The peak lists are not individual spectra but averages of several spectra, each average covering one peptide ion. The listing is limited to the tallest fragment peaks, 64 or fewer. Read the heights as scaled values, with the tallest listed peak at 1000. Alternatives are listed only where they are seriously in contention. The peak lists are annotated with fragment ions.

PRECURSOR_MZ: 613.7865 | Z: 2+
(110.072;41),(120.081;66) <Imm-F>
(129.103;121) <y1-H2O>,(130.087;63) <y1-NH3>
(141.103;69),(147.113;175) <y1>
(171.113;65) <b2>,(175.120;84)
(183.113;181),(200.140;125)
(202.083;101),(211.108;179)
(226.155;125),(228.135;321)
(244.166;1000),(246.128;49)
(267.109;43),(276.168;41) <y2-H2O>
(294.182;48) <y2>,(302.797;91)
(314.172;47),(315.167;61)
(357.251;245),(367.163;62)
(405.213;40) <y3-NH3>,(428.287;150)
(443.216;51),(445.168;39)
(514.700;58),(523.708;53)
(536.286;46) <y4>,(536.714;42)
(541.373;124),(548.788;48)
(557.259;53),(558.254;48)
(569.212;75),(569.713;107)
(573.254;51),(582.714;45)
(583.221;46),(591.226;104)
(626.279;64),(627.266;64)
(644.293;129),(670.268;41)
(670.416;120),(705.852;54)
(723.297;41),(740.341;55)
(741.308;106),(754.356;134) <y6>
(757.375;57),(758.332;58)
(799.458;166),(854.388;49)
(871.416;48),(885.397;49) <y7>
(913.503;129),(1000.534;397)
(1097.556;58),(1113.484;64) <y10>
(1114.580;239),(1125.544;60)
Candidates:
1. LGNGMSMNQFK, probable
Molecular formula: C51H83N15O16S2
Calculated monoisotopic mass: 1225.5584 Da
Explained intensity: 13%
Backbone bonds with an ion: 7 of 10

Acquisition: This sample is of Escherichia coli origin. Fragmentation was done with HCD.